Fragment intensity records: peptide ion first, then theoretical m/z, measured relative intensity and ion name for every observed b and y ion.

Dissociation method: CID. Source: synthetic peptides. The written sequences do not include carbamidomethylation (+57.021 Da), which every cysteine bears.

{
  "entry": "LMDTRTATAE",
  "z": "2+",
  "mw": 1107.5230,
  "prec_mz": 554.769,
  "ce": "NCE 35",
  "mass_to_charge": [219.10, 245.13, 320.15, 359.68, 360.16, 391.18, 395.20, 445.72, 461.21, 481.24, 492.23, 498.23, 617.31, 648.33, 718.36, 749.38, 789.39, 864.41, 890.44, 961.48, 995.45],
  "relInt": [15, 15, 14, 1, 8, 3, 2, 9, 8, 30, 11, 8, 14, 7, 10, 15, 37, 100, 53, 34, 5],
  "ann": ["y2", "b2", "y3", "b6(2+)", "b3", "y4", "b7(2+)", "b8(2+)", "b4", "b9(2+)", "y5", "y9(2+)", "b5", "y6", "b6", "y7", "b7", "y8", "b8", "b9", "y9"]
}

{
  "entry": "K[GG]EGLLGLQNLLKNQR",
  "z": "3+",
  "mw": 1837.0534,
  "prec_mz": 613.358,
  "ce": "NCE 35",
  "mass_to_charge": [372.19, 417.22, 429.21, 443.27, 507.30, 534.30, 542.29, 545.32, 563.84, 590.84, 592.35, 648.89, 655.38, 658.40, 705.43, 712.40, 733.94, 771.48, 798.47, 825.48, 885.53, 1013.59],
  "relInt": [6, 7, 1, 2, 2, 1, 4, 7, 2, 2, 19, 23, 4, 8, 7, 2, 100, 2, 16, 2, 4, 1],
  "ann": ["b2", "y3", "b3", "y7(2+)", "y8(2+)", "b9(2+)", "b4", "y4", "y9(2+)", "b10(2+)", "y10(2+)", "y11(2+)", "b5", "y5", "y12(2+)", "b6", "y13(2+)", "y6", "y14(2+)", "b7", "y7", "y8"]
}

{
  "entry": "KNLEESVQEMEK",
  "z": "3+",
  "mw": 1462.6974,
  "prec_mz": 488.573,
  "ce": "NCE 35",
  "mass_to_charge": [147.11, 243.15, 268.62, 276.16, 307.66, 332.65, 351.18, 356.23, 382.19, 400.71, 407.20, 425.70, 464.74, 529.26, 536.24, 594.78, 611.29, 614.31, 659.30, 664.30, 668.31, 701.35, 763.37, 800.41, 850.40],
  "relInt": [5, 2, 1, 5, 3, 21, 9, 7, 16, 40, 8, 12, 25, 14, 24, 7, 4, 14, 32, 100, 3, 22, 6, 13, 3],
  "ann": ["y1", "b2", "y4(2+)", "y2", "b5(2+)", "y5(2+)", "b6(2+)", "b3", "y6(2+)", "b7(2+)", "y3", "y7(2+)", "b8(2+)", "b9(2+)", "y4", "b10(2+)", "y10(2+)", "b5", "b11(2+)", "y5", "y11(2+)", "b6", "y6", "b7", "y7"]
}

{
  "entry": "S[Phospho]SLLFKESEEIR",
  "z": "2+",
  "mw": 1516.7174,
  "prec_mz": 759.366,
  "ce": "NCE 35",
  "mass_to_charge": [255.04, 288.20, 368.12, 417.25, 443.21, 445.73, 481.21, 519.27, 546.29, 575.81, 615.77, 628.27, 632.35, 633.32, 672.31, 675.87, 762.36, 885.41, 890.46, 972.44, 1037.53, 1101.49, 1150.61, 1230.53, 1343.61],
  "relInt": [3, 57, 27, 24, 2, 11, 8, 15, 7, 64, 4, 7, 33, 53, 3, 100, 19, 7, 58, 3, 63, 4, 29, 13, 2],
  "ann": ["b2", "y2", "b3", "y3", "b7(2+)", "y7(2+)", "b4", "y8(2+)", "y4", "y9(2+)", "b10(2+)", "b5", "y10(2+)", "y5", "b11(2+)", "y11(2+)", "y6", "b7", "y7", "b8", "y8", "b9", "y9", "b10", "b11"]
}

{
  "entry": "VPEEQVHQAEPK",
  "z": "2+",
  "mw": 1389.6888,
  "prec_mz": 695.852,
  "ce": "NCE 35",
  "mass_to_charge": [244.17, 326.17, 355.19, 373.21, 404.72, 444.25, 455.21, 468.75, 509.75, 533.27, 572.30, 574.27, 583.27, 597.79, 622.80, 646.32, 682.34, 709.36, 808.43, 819.40, 936.49, 947.46, 1018.50, 1065.53, 1147.54, 1194.57, 1244.59],
  "relInt": [34, 3, 8, 4, 1, 9, 6, 2, 2, 10, 14, 7, 11, 10, 11, 100, 13, 29, 16, 12, 15, 7, 13, 11, 71, 10, 1],
  "ann": ["y2", "b3", "y6(2+)", "y3", "y7(2+)", "y4", "b4", "y8(2+)", "b9(2+)", "y9(2+)", "y5", "b10(2+)", "b5", "y10(2+)", "b11(2+)", "y11(2+)", "b6", "y6", "y7", "b7", "y8", "b8", "b9", "y9", "b10", "y10", "b11"]
}

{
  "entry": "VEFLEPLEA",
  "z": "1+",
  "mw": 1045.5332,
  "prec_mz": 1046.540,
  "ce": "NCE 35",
  "mass_to_charge": [376.19, 429.23, 489.27, 558.28, 618.31, 671.36, 715.37, 818.43, 828.45, 957.49],
  "relInt": [1, 66, 2, 8, 21, 3, 7, 11, 25, 100],
  "ann": ["b3", "y4", "b4", "y5", "b5", "y6", "b6", "y7", "b7", "b8"]
}

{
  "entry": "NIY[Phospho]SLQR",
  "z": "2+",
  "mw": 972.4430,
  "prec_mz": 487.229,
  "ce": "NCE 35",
  "mass_to_charge": [175.12, 228.13, 303.18, 416.26, 430.21, 471.16, 503.29, 558.20, 671.28, 746.32, 799.34],
  "relInt": [4, 19, 4, 2, 7, 4, 9, 1, 1, 100, 3],
  "ann": ["y1", "b2", "y2", "y3", "y6(2+)", "b3", "y4", "b4", "b5", "y5", "b6"]
}

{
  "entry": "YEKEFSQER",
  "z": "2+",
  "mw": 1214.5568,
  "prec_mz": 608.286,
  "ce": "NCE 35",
  "mass_to_charge": [293.11, 304.16, 421.21, 432.22, 462.23, 519.25, 526.75, 550.25, 666.32, 697.32, 784.35, 795.36, 912.41, 923.46, 1041.45, 1052.50],
  "relInt": [8, 2, 5, 4, 100, 24, 10, 28, 63, 7, 2, 76, 1, 29, 4, 2],
  "ann": ["b2", "y2", "b3", "y3", "y7(2+)", "y4", "y8(2+)", "b4", "y5", "b5", "b6", "y6", "b7", "y7", "b8", "y8"]
}